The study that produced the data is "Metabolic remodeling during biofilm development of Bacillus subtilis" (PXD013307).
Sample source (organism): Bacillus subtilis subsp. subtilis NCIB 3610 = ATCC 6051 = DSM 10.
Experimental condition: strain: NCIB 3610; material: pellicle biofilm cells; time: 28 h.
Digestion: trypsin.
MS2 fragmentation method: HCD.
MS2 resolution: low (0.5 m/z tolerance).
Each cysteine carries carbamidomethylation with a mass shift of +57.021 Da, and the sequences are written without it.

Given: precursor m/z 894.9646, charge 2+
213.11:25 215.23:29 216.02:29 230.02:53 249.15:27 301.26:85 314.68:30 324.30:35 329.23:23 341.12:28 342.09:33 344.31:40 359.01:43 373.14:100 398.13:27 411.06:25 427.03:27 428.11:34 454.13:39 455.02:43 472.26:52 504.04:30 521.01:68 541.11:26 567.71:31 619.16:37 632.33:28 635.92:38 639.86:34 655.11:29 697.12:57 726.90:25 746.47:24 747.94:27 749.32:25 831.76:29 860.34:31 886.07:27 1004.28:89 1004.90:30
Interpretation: QTELISIGSGTITDPEK
Reliability: 90%
Chemical formula: C76H129N19O30 | Theoretical neutral mass: 1787.9153 Da | Precursor error: -0.4 ppm | Bonds covered: 6 of 16 | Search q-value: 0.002 | From protein: HTH-type transcriptional regulator KipR (kipR, P42968) | Organism: Bacillus subtilis | Observed mass: 1787.915 Da
Fragment annotation: y3 = 373.14, y10 = 1004.28, b2 = 230.02, b4 = 472.26, b3 = 359.01, b4-H2O = 454.13, b3-NH3 = 342.09, y8 = 860.34, b6-NH3 = 655.11, b3-H2O = 341.12, precursor-H2O++ = 886.07, b2-NH3 = 213.11